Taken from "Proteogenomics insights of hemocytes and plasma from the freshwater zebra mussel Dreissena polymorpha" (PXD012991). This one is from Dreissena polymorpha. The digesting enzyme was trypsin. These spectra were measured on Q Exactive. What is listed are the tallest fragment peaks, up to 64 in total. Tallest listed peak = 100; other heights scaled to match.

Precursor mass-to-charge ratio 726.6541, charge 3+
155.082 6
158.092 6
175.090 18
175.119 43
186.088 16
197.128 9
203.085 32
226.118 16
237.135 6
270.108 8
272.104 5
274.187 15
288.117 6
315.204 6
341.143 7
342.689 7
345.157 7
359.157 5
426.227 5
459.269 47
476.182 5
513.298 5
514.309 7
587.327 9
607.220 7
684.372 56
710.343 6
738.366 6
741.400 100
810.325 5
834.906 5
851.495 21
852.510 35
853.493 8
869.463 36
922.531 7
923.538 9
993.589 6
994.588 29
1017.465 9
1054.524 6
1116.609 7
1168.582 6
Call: MAMSADMAGGSGGGQQGPQGQVR
P(correct): 0.99
PTMs: none
Elemental formula: C84H140N30O32S3
Monoisotopic mass: 2176.9412 Da
Intensity explained: 64%
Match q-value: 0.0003
Protein match: Uncharacterized protein (DPMN_108715, A0A9D4K9F4)
Measured neutral mass: 2176.940 Da
What each peak is:
155.082 6 internal GP
158.092 6 y(1)-NH3
175.090 18 a(2)
175.119 43 y(1)
186.088 16 internal GQ
197.128 9 unknown
203.085 32 b(2)
226.118 16 internal PQ
237.135 6 unknown
270.108 8 unknown
272.104 5 unknown
274.187 15 y(2)
288.117 6 unknown
315.204 6 unknown
341.143 7 unknown
342.689 7 y(6)^2+
345.157 7 unknown
359.157 5 unknown
426.227 5 unknown
459.269 47 y(4)
476.182 5 unknown
513.298 5 unknown
514.309 7 unknown
587.327 9 y(5)
607.220 7 b(6)
684.372 56 y(6)
710.343 6 unknown
738.366 6 unknown
741.400 100 y(7)
810.325 5 unknown
834.906 5 unknown
851.495 21 unknown
852.510 35 unknown
853.493 8 unknown
869.463 36 y(8)
922.531 7 unknown
923.538 9 unknown
993.589 6 unknown
994.588 29 unknown
1017.465 9 unknown
1054.524 6 unknown
1116.609 7 unknown
1168.582 6 y(12)
Probable second peptide in the scan: ADTAVAAPVAAPTPAK, charge 2, m/z 725.90; its peaks: 288.117 b(3) | 315.204 y(3) | 359.157 b(4) | 851.495 y(9) | 922.531 y(10)